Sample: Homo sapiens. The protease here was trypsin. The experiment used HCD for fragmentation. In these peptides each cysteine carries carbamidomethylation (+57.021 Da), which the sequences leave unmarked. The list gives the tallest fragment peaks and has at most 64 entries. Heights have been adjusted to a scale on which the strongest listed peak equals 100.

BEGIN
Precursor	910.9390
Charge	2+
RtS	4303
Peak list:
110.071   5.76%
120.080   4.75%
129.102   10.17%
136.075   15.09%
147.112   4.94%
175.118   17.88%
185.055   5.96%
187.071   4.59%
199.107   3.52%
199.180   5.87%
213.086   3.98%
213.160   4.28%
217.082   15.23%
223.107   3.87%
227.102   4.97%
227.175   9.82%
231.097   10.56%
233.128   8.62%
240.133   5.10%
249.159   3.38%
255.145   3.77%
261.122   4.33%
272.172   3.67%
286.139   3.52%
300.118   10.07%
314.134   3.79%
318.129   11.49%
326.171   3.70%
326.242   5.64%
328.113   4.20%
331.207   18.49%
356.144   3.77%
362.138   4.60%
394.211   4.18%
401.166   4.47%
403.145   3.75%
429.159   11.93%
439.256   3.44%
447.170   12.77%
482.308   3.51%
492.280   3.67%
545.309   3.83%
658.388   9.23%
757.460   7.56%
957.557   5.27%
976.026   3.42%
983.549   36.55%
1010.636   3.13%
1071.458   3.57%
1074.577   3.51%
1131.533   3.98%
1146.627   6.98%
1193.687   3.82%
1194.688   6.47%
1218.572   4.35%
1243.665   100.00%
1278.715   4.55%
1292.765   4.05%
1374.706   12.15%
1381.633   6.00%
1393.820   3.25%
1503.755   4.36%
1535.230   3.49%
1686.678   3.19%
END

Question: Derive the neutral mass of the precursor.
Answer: Result 1819.863 Da; calc: (m/z − 1.00728) × 2.

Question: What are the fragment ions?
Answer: y1 (175.118), y3 (331.207), y5 (545.309), y6 (658.388), y7 (757.460), y9 (983.549), y9++ (492.280), y10 (1146.627), y11 (1243.665), y12 (1374.706), y13 (1503.755), b2 (217.082), b3 (318.129), b4 (447.170), b3-H2O (300.118), b4-H2O (429.159), internal-PE-CO (199.107), internal-TE-H2O (213.086), internal-VI (213.160), internal-PE (227.102), internal-TE (231.097), internal-PY-CO (233.128), internal-PY (261.122), internal-PEV (326.171), internal-TEM (362.138), internal-PEVI (439.256), imm(Y) (136.075)

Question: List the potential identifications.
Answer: TDTEMPYPEVIVDVGR
Estimated confidence: secure

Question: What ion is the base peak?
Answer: The ion observed at m/z 1243.665 is y11. It represents the last 11 residues (PYPEVIVDVGR), charge 1+.